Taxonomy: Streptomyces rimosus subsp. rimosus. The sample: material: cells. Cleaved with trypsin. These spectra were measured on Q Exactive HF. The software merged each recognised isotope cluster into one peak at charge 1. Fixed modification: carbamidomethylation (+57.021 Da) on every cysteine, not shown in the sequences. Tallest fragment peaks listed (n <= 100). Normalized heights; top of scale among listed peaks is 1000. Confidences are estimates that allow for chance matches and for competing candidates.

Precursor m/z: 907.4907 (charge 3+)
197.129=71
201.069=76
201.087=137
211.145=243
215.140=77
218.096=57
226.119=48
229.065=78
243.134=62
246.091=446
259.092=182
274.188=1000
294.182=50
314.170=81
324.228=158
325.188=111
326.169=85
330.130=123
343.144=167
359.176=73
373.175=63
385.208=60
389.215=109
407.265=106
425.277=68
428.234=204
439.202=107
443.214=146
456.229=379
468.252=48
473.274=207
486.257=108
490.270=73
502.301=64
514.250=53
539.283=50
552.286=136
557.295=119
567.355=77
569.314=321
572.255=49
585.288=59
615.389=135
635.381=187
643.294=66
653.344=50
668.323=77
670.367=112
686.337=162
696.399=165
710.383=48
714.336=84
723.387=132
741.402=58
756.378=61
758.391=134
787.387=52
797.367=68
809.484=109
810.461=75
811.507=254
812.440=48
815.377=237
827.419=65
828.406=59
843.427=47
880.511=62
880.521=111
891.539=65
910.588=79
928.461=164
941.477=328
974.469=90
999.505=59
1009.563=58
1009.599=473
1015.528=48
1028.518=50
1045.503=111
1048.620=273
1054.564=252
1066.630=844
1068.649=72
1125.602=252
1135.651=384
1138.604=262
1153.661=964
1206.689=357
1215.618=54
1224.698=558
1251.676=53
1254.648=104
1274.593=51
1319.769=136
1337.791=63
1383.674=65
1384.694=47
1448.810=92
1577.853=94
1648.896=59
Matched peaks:
274.188: y2 +VR
389.215: y3 +D
502.301: y4 +L
615.389: y5 +L
811.507: y7 +PV
1009.599: y9 +TP
1066.630: y10 +G
1153.661: y11 +S
1224.698: y12 +A
1337.791: y13 +L
246.091: b2 +MN
343.144: b3 +P
456.229: b4 +L
569.314: b5 +I
670.367: b6 +T
741.402: b7 +A
812.440: b8 +A
941.477: b9 +E
1054.564: b10 +L
1125.602: b11 +A
1254.648: b12 +E
1383.674: b13 +E
891.539: y8-17
1048.620: y10-18
1135.651: y11-18
1206.689: y12-18
1319.769: y13-18
1448.810: y14-18
1577.853: y15-18
1648.896: y16-18
229.065: b2-17
439.202: b4-17
552.286: b5-17
653.344: b6-17
723.387: b7-18
218.096: a2
428.234: a4
197.129: int. PV
201.087: int. AE
211.145: int. PL
215.140: int. IT
243.134: int. EL
259.092: int. EE
294.182: int. PPV
314.170: int. AEL
324.228: int. PLI
325.188: int. NPL
330.130: int. AEE
373.175: int. TAAE
385.208: int. AAEL
407.265: int. PPVL
425.277: int. PLIT
443.214: int. ELAE
567.355: int. PLITAA
635.381: int. PPVLLD
ID: MNPLITAAELAEELASGTPPVLLDVR (99%)
Modifications: none; Formula: C120H202N30O39S; Theoretical neutral mass: 2719.4466 Da; Backbone bonds with an ion: 21 of 25; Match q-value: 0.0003; Source protein: 3-mercaptopyruvate sulfurtransferase (sseA, A0ABY3YWZ4); Position in protein: 1-26; Species: Streptomyces rimosus; Neutral mass: 2719.450 Da